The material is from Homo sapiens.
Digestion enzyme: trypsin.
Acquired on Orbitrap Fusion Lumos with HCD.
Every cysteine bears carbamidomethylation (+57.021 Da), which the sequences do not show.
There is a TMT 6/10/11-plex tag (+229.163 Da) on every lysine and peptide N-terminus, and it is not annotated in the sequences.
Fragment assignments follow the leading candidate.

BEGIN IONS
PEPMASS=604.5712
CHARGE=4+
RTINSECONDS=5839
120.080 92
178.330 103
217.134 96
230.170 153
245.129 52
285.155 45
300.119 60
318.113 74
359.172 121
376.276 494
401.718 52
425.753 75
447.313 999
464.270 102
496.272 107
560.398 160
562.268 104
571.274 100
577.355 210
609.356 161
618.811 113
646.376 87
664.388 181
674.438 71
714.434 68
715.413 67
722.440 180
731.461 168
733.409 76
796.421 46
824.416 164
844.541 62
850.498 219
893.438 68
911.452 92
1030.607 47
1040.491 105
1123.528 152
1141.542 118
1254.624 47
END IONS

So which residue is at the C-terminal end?
Lysine, symbol K.

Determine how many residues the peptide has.
Its length is 18 residues.

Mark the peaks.
imm(F) at 120.080, tag ion at 230.170, int. LGN at 285.155, int. MGE at 318.113, y1 at 376.276, y2 at 447.313, b2 at 464.270, y3 at 560.398, b3 at 577.355, b4-H2O at 646.376, b4 at 664.388, y4 at 674.438, y5-NH3 at 714.434, y5 at 731.461, a5 at 796.421, b5 at 824.416, y6 at 844.541, b6-H2O at 893.438, b6 at 911.452, y8 at 1030.607, b7 at 1040.491, b8-H2O at 1123.528, b8 at 1141.542, b9 at 1254.624

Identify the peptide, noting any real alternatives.
* FSLSCSETLMGELGNIAK (99%)

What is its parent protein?
Guanine deaminase (GDA, Q9Y2T3), residues 214 to 231.

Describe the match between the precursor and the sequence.
The m/z should be 604.5721 in theory, so the error is -1.4 ppm.

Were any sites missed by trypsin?
None were missed.

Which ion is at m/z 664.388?
The m/z 664.388 peak is b4, meaning the first 4 residues (FSLS), charge 1+.